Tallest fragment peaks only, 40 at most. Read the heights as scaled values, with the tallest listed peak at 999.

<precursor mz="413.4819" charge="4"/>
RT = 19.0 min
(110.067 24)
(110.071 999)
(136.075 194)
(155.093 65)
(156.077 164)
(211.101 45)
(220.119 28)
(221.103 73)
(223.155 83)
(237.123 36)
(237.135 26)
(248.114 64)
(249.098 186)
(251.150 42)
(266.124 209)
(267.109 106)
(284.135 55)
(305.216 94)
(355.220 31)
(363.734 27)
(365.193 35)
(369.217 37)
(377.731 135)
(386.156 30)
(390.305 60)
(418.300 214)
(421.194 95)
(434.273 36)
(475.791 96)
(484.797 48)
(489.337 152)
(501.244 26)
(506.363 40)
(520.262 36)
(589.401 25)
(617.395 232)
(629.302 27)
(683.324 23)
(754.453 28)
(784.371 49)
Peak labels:
156.077 → y1 +H
284.135 → y2 +Q
421.194 → y3 +H
211.101 → y3(2+)
520.262 → y4 +V
683.324 → y5 +Y
784.371 → y6 +T
418.300 → b1 +[TMTpro]-L
489.337 → b2 +A
617.395 → b3 +Q
754.453 → b4 +H
377.731 → b4(2+)
434.273 → b5(2+) +I
484.797 → b6(2+) +T
266.124 → y2-H2O
267.109 → y2-NH3
369.217 → b4-NH3(2+)
475.791 → b6-H2O(2+)
390.305 → a1
589.401 → a3
223.155 → internal HI-CO
237.135 → internal VH
251.150 → internal HI
365.193 → internal VHQ
501.244 → internal TYVH
110.071 → imm. H
136.075 → imm. Y
305.216 → tag ion
Sequence: [TMTpro]-LAQHITYVHQH
Estimated confidence: confident, 99%
Modified residues: a TMTpro tag on the N-terminus
Calculated monoisotopic mass: 1649.8963 Da
Mass error: +1.3 ppm
Share of listed intensity explained: 84%
Protein match: DNA replication licensing factor MCM7 (MCM7, P33993)
Observed mass: 1649.898 Da
Specificity: one end was not made by the enzyme
Residues the ladder does not order: none

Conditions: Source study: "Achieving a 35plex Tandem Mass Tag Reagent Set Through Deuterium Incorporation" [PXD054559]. Taxonomy: Homo sapiens. Recorded for this sample: material: cells. The peptides come from proteins digested with trypsin. MS2 fragmentation method: HCD.